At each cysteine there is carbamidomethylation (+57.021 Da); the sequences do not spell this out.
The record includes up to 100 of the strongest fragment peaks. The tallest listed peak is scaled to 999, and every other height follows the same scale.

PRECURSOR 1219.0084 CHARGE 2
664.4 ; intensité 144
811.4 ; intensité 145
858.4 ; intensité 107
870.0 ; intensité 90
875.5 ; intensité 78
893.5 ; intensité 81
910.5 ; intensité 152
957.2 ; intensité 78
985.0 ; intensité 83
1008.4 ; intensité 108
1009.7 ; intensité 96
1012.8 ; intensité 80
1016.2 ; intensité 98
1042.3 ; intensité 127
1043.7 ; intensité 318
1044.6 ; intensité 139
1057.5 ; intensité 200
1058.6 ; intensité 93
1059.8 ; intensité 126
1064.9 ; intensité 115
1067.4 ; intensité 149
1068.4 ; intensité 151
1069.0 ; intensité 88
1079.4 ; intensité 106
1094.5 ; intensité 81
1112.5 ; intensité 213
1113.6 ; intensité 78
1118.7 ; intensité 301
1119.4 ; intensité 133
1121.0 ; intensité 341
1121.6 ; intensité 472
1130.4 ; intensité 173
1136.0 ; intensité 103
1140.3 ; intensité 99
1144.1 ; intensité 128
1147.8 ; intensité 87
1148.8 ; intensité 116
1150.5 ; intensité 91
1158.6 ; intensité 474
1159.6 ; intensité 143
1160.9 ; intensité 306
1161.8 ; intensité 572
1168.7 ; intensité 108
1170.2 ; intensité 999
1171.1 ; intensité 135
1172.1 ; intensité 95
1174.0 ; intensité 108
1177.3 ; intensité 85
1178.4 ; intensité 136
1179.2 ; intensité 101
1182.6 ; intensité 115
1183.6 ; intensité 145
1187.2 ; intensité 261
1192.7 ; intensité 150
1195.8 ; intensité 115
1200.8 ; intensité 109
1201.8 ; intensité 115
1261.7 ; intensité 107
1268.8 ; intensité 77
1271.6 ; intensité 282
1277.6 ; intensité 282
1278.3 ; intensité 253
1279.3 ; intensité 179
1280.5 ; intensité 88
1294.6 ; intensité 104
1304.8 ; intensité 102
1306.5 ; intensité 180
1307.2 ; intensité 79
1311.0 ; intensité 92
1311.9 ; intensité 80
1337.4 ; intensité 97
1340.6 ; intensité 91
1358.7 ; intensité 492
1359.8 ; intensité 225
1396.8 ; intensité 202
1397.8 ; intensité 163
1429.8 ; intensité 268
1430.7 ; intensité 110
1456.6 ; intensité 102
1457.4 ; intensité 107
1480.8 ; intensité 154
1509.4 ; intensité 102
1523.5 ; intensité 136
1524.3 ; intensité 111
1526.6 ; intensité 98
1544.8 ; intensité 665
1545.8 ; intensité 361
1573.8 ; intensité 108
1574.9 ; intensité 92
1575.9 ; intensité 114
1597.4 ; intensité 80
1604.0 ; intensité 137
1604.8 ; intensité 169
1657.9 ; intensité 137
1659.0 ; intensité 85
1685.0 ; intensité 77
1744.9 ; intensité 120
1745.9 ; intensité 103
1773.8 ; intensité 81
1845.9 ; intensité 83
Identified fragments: 1544.8 [y(14)] | 1358.7 [y(12)] | 1158.6 [y(10)] | 1545.8 [y(14) M+1] | 1271.6 [y(11)] | 1429.8 [y(13)] | 1359.8 [y(12) M+1] | 1057.5 [y(9)] | 910.5 [y(8)] | 811.4 [y(7)] | 664.4 [y(6)] | 1159.6 [y(10) M+1] | 1657.9 [y(15)] | 1744.9 [y(16)] | 1430.7 [y(13) M+1] | 1008.4 [b(9)] | 1261.7 [b(12)-H2O] | 1745.9 [y(16) M+1] | 1058.6 [y(9) M+1] | 1659.0 [y(15) M+1] | 1845.9 [y(17)] | 893.5 [b(8)] | 1773.8 [b(16)] | 875.5 [b(8)-H2O]
Ranking:
  CTDQSTSIDASLTM(ox)VM(ox)GDDMVK (confidence 98%)
Mods: oxidation on M14 and oxidation on M16; Elemental formula: C95H161N25O41S4; Calculated monoisotopic mass: 2436.0165 Da; Error: -5.8 ppm; Explained intensity: 29%; Bond coverage: 12 of 21; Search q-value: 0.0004; Species: Chlamydomonas reinhardtii; Neutral mass: 2436.002 Da

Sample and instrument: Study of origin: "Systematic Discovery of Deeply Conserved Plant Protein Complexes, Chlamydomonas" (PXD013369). The biological material was derived from Chlamydomonas reinhardtii. Enzymatic digestion was performed using trypsin. Low-resolution MS/MS; allow 0.5 m/z on fragment masses.